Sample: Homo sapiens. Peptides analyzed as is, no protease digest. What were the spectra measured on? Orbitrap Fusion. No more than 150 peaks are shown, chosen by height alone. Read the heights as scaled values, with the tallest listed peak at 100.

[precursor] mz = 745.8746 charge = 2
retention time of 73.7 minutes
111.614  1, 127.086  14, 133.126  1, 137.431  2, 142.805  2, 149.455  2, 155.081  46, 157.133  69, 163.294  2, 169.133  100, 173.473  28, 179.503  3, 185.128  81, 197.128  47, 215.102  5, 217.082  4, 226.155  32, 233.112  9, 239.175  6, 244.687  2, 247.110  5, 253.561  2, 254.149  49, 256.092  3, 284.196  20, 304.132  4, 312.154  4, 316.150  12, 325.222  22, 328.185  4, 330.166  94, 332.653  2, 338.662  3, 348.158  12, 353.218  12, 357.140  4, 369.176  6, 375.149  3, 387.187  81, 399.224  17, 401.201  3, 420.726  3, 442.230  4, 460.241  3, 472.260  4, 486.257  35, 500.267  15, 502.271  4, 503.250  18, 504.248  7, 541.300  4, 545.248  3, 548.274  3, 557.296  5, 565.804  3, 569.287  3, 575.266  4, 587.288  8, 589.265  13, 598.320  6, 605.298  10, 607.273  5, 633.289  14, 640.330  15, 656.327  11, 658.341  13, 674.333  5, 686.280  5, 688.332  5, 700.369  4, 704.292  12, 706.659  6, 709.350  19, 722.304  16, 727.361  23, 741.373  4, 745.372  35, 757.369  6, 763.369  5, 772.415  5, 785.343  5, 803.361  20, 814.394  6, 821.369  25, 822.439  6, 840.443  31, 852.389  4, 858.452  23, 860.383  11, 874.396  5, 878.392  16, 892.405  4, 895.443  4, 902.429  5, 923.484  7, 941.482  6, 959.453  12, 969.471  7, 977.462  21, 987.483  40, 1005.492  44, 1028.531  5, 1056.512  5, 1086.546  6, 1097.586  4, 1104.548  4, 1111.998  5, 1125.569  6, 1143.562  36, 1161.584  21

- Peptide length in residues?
  It contains 15 residues.

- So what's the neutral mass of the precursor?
  Result 1489.735 Da; calc: (m/z − 1.00728) × 2.

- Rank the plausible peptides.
  AIVDTGTSLM[+15.9949]VGPVD, probability 99%

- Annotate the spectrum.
  233.112 -> y2, 330.166 -> y3, 387.187 -> y4, 486.257 -> y5, 633.289 -> y6, 185.128 -> b2, 284.196 -> b3, 399.224 -> b4, 500.267 -> b5, 557.296 -> b6, 658.341 -> b7, 858.452 -> b9, 1005.492 -> b10, 1104.548 -> b11, 1161.584 -> b12, 215.102 -> y2-18, 312.154 -> y3-18, 369.176 -> y4-18, 1028.531 -> y11-64, 640.330 -> b7-18, 727.361 -> b8-18, 840.443 -> b9-18, 987.483 -> b10-18, 1086.546 -> b11-18, 1097.586 -> b12-64, 1143.562 -> b12-18, 157.133 -> a2, 127.086 -> internal GP-28, 155.081 -> internal GP, 169.133 -> internal PV-28, 197.128 -> internal PV, 217.082 -> internal DT, 247.110 -> internal M[+15.9949]V, 254.149 -> internal VGP, 304.132 -> internal M[+15.9949]VG, 316.150 -> internal VDT, 328.185 -> internal IVD, 348.158 -> internal SLM[+15.9949], 353.218 -> internal VGPV, 375.149 -> internal DTGT